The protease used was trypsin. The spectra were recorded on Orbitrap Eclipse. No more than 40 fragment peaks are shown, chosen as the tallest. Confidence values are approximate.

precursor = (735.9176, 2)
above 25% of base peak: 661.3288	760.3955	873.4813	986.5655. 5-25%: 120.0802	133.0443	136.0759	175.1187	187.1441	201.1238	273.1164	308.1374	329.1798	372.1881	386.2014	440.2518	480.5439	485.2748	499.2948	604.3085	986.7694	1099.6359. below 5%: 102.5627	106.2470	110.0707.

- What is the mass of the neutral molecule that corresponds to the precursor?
  1469.821 Da, calculated as (m/z − 1.00728) × 2.

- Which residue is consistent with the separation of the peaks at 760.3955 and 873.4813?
  Here the gap is 113.0858, a match for leucine or isoleucine (L/I) with its residue mass of 113.0841.

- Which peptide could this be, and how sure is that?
  VGSQLLLVGGVGSER
Conf.: near certain

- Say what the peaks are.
  175.1187  y1
372.1881  b4
386.2014  internal-GSQL
485.2748  b5
604.3085  y6
661.3288  y7
760.3955  y8
873.4813  y9
986.5655  y10

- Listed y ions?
  y1, y6, y7, y8, y9 and y10.

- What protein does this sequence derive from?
  Ras family protein (TGME49_249170, A0A125YIX5), residues 41 to 55.

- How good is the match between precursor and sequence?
  The error is +0.3 ppm, given a calculated m/z of 735.9174.